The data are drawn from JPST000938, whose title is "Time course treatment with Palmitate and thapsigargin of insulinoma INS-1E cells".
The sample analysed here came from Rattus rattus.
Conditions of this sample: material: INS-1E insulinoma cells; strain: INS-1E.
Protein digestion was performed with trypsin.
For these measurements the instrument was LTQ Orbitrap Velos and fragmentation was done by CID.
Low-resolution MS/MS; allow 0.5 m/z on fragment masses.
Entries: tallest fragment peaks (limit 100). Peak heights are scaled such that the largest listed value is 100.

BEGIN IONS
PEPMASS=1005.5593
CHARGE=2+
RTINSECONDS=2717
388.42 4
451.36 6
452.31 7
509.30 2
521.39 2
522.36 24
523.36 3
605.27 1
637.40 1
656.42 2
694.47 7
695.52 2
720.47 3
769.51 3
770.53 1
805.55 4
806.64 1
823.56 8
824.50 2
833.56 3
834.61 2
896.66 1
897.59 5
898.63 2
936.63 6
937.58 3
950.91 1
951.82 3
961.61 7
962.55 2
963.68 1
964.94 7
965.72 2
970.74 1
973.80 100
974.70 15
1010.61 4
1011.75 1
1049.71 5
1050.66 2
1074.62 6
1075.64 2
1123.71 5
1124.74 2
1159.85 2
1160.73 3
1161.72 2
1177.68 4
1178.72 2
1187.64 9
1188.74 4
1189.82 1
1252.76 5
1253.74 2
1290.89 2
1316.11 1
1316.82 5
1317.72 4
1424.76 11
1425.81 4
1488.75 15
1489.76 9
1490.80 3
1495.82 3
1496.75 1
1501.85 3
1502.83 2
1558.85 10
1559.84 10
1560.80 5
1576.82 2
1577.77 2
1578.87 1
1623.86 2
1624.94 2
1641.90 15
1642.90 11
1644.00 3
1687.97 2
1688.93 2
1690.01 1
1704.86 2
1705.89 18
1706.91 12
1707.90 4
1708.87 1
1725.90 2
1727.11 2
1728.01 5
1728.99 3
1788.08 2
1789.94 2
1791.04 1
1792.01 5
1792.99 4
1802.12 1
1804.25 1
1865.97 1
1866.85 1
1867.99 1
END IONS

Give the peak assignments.
451.36 [y1 +K[+304.2054]], 522.36 [y2 +A], 694.47 [y4 +GD], 823.56 [y5 +E], 936.63 [y6 +I], 1049.71 [y7 +L], 1177.68 [y8 +Q], 1501.85 [y11 +PNL], 1558.85 [y12 +G], 452.31 [b1 +[+304.2054]-M[+15.9949]], 720.47 [b4 +GPN], 833.56 [b5 +L], 961.61 [b6 +Q], 1074.62 [b7 +L], 1187.64 [b8 +I], 1316.82 [b9 +E], 1488.75 [b11 +GD], 1160.73 [y8-NH3], 523.36 [y2 13C], 695.52 [y4 13C], 824.50 [y5 13C], 834.61 [b5 13C], 937.58 [y6 13C], 962.55 [b6 13C], 1050.66 [y7 13C], 1075.64 [b7 13C], 1161.72 [y8-NH3 13C], 1178.72 [y8 13C], 1188.74 [b8 13C], 1317.72 [b9 13C], 1489.76 [b11 13C], 1502.83 [y11 13C]

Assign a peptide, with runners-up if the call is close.
[+304.2054]-M[+15.9949]GPNLQLIEGDAK[+304.2054] (very strong)

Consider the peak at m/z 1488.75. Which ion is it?
For m/z 1488.75, the assignment is b11: the first 11 residues (MGPNLQLIEGD), charge 1+.

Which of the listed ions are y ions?
y1, y2, y4, y5, y6, y7, y8, y11 and y12.